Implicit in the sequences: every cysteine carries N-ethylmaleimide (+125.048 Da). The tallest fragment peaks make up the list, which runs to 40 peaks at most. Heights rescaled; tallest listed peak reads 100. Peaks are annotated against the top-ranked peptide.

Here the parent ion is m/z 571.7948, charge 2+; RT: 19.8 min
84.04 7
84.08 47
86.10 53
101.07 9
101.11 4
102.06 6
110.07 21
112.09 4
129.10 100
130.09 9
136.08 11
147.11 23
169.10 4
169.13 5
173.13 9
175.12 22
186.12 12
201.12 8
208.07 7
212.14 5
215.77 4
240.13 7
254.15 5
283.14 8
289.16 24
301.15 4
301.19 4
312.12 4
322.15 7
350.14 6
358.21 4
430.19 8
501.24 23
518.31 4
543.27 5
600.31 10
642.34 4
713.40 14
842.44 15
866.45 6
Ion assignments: 84.04 = immonium E-H2O | 84.08 = immonium K-NH3 | 86.10 = immonium L/I | 101.11 = immonium K | 102.06 = immonium E | 112.09 = immonium R-NH3 | 175.12 = y1 | 283.14 = b3-H2O | 289.16 = y2 | 301.15 = b3 | 430.19 = b4 | 501.24 = y4 | 543.27 = b5 | 600.31 = y5 | 642.34 = b6 | 713.40 = y6 | 842.44 = y7
Likeliest peptide: N[Deamidated]GKELVPDNR
Match probability: 98%
Next best: n/a
Modifications: deamidation on N1
Calculated mass: 1141.5728 Da
Precursor mass error: +2.0 ppm
Bonds covered: 6 of 9
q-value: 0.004
Observed mass: 1141.575 Da
Residues whose order the peaks leave open: N1-K3, P7-D8

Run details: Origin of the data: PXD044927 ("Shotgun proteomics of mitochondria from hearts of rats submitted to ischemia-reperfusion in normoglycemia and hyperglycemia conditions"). The sample was prepared from Rattus norvegicus. Sample details: material: cardiac mitochondria; treatment: ex vivo ischemia-reperfusion; medium: hyperglycemic Krebs-Henseleit buffer. Digestion was done with trypsin. MS/MS acquired on Q Exactive HF.